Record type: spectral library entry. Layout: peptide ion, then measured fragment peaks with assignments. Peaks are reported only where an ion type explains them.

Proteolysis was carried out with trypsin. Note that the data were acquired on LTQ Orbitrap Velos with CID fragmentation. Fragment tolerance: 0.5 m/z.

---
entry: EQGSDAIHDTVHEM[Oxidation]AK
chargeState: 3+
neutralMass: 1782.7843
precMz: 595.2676
masses: [240.1, 384.2, 473.9, 499.2, 509.8, 542.4, 570.2, 577.5, 631.3, 632.3, 634.5, 692.0, 764.1, 946.5]
heights: [0.08, 0.05, 0.19, 0.07, 0.47, 0.43, 0.10, 0.51, 0.15, 0.05, 0.42, 0.36, 1.00, 0.08]
ion: ["b2-H2O", "b4-H2O", "y8(2+)", "b5-H2O", "y14(3+)", "y9(2+)", "b6-H2O", "b11(2+)", "y5", "y5 13C", "y11(2+)", "y12(2+)", "y14(2+)", "y8"]
Reliability: 99%

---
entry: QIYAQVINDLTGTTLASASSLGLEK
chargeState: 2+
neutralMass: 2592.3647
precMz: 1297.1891
masses: [388.2, 446.3, 646.3, 686.3, 703.4, 733.4, 804.4, 816.4, 891.5, 892.4, 962.4, 963.6, 1028.4, 1045.4, 1075.6, 1076.7, 1141.6, 1159.6, 1176.5, 1177.6, 1242.5, 1259.5, 1260.6, 1277.6, 1316.6, 1334.7, 1335.6, 1400.7, 1401.6, 1435.6, 1436.7, 1548.7, 1549.7, 1613.8, 1614.8, 1631.8, 1632.9, 1663.7, 1664.8, 1684.8, 1702.8, 1703.8, 1759.8, 1760.8, 1777.9, 1778.9, 1890.9, 1891.8, 1990.0, 1990.9]
heights: [0.11, 0.15, 0.12, 0.32, 0.11, 0.22, 0.33, 0.15, 0.71, 0.31, 0.77, 0.17, 0.21, 0.15, 0.37, 0.23, 0.20, 0.12, 0.59, 0.26, 0.23, 0.37, 0.17, 0.39, 0.15, 1.00, 0.73, 0.21, 0.11, 0.91, 0.45, 0.30, 0.24, 0.19, 0.21, 0.16, 0.11, 0.30, 0.22, 0.22, 0.31, 0.14, 0.18, 0.16, 0.58, 0.46, 0.47, 0.42, 0.13, 0.13]
ion: ["b3-NH3", "y4", "y6", "b6-NH3", "b6", "y7", "y8", "b7", "y9", "y9 13C", "y10", "y10 13C", "b9-NH3", "b9", "y11", "y11 13C", "b10-NH3", "y12-NH3", "y12", "y12 13C", "b11-NH3", "b11", "b11 13C", "y13", "b12", "y14", "y14 13C", "b13-NH3", "b13-NH3 13C", "y15", "y15 13C", "y16", "y16 13C", "b15-H2O", "b15-NH3", "b15", "b15 13C", "y17", "y17 13C", "b16-H2O", "b16", "b16 13C", "y18-H2O", "y18-H2O 13C", "y18", "y18 13C", "y19", "y19 13C", "y20", "y20 13C"]
Reliability: 99%

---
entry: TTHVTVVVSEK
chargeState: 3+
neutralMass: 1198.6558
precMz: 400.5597
masses: [175.1, 272.2, 281.2, 311.2, 320.3, 363.2, 364.2, 369.8, 462.2, 463.2, 499.4, 550.0, 561.3, 562.3, 621.3, 639.3, 640.3, 738.4, 739.5]
heights: [0.09, 0.08, 0.38, 0.16, 0.11, 0.43, 0.08, 0.40, 1.00, 0.19, 0.14, 0.15, 0.39, 0.09, 0.16, 0.45, 0.14, 0.15, 0.06]
ion: ["a2", "y5-H2O(2+)", "y5(2+)", "b6-H2O(2+)", "b6(2+)", "y3", "y3 13C", "b7(2+)", "y4", "y4 13C", "y9(2+)", "y10(2+)", "y5", "y5 13C", "b6-H2O", "b6", "b6 13C", "b7", "b7 13C"]
Reliability: 99%